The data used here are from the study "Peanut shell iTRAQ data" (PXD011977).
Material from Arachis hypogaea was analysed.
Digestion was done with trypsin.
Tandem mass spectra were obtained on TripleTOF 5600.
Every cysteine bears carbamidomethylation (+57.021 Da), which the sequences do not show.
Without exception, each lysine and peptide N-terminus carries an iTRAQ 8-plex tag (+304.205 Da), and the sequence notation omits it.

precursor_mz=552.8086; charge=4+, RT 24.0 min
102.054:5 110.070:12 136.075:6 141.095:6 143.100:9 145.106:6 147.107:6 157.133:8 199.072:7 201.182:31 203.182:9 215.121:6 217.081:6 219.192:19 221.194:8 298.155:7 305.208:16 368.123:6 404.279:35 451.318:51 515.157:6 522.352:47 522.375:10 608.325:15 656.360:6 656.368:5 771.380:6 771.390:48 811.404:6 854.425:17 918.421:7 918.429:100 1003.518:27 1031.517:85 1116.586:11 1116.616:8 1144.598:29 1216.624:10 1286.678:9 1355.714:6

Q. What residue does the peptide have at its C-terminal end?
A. K, lysine.

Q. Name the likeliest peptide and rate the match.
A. VHDDM(+15.99)LLAASEALAK
Estimated probability: 99%
Other candidates: none found

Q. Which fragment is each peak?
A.
918.429,b5
1031.517,b6
451.318,y1
771.390,b4
522.352,y2
404.279,b1
1144.598,b7
1003.518,a6
854.425,b5-CH4SO
608.325,b8++
110.070,Imm-H
1286.678,b9
199.072,internal-SE-H2O
515.157,internal-HDDM(+15.99)
1355.714,b10-H2O
217.081,internal-SE
368.123,internal-HDD
656.368,b3
102.054,Imm-E

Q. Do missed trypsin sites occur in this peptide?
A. Count: 0.

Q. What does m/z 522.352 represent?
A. m/z 522.352: y2, the last 2 residues (AK), charge 1+.